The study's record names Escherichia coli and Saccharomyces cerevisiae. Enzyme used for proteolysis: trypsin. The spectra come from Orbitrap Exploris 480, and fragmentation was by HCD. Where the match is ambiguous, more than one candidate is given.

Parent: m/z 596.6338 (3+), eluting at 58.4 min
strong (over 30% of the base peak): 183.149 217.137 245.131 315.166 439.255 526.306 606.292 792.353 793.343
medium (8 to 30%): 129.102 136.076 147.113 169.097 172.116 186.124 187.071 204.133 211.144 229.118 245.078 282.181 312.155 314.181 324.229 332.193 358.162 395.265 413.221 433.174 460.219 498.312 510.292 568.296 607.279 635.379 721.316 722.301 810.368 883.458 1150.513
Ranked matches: {"MIAPILDEIADE(-18.01)YQGK": 0.65, "MIAPILDEIAD(-18.01)EYQGK": 0.20, "anything else": 0.15}
The peaks do not settle the modification site.
Interpreted peaks (top candidate): 129.102 [y1-H2O]; 136.076 [immonium Y]; 147.113 [y1]; 169.097 [int. AP]; 183.149 [int. PI-CO]; 186.124 [y2-H2O]; 187.071 [int. AD]; 204.133 [y2]; 211.144 [int. PI]; 217.137 [a2]; 229.118 [int. LD]; 245.078 [int. DE]; 245.131 [b2]; 282.181 [int. IAP]; 314.181 [y3-H2O]; 315.166 [y3-NH3]; 324.229 [int. PIL]; 332.193 [y3]; 358.162 [int. LDE]; 395.265 [int. IAPI]; 413.221 [b4]; 439.255 [int. PILD]; 498.312 [a5]; 526.306 [b5]; 568.296 [int. PILDE]; 606.292 [y5]; 721.316 [y6]; 792.353 [y7]; 883.458 [b8]